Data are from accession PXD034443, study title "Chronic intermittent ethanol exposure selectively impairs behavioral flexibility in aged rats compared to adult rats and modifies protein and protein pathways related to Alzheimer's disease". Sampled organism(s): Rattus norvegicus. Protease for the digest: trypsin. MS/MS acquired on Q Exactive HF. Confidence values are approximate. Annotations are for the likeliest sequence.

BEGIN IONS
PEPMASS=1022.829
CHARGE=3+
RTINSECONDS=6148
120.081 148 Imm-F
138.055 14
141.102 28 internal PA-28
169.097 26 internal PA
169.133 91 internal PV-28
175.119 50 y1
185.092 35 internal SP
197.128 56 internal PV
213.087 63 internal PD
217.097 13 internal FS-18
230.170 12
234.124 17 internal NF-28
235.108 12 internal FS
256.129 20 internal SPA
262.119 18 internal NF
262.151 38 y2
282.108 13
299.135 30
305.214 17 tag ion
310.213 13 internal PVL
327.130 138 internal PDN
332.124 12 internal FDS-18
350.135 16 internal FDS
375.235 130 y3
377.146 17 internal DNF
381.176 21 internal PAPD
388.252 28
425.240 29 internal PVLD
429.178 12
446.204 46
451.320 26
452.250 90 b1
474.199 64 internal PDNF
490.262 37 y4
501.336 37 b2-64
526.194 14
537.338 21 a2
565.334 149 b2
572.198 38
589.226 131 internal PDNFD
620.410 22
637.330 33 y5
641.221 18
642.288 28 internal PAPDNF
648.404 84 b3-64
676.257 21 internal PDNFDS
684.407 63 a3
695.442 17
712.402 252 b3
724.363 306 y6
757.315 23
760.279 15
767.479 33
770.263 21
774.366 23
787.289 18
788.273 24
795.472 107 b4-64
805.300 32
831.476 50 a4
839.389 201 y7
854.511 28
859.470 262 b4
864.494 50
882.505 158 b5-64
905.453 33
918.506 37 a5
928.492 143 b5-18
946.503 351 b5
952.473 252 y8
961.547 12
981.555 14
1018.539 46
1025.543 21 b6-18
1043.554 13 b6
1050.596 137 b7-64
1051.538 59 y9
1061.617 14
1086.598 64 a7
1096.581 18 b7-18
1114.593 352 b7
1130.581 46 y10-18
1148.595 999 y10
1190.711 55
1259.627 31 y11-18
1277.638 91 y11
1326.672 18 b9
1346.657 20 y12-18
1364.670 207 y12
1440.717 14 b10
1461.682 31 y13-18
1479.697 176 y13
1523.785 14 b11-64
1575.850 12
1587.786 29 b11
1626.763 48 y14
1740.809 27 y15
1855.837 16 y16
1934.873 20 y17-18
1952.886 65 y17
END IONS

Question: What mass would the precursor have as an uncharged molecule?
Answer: 3065.465 Da, where the mass equals 3 times (m/z − 1.00728).

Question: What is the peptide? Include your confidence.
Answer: (tmtpro)-M(ox)LFFSPAPDNFDSEPVLDSFDLSR (99%)

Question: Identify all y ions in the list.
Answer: y1, y2, y3, y4, y5, y6, y7, y8, y9, y10, y11, y12, y13, y14, y15, y16 and y17.

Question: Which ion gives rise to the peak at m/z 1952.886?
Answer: The ion observed at m/z 1952.886 is y17. It represents the last 17 residues (PDNFDSEPVLDSFDLSR), charge 1+.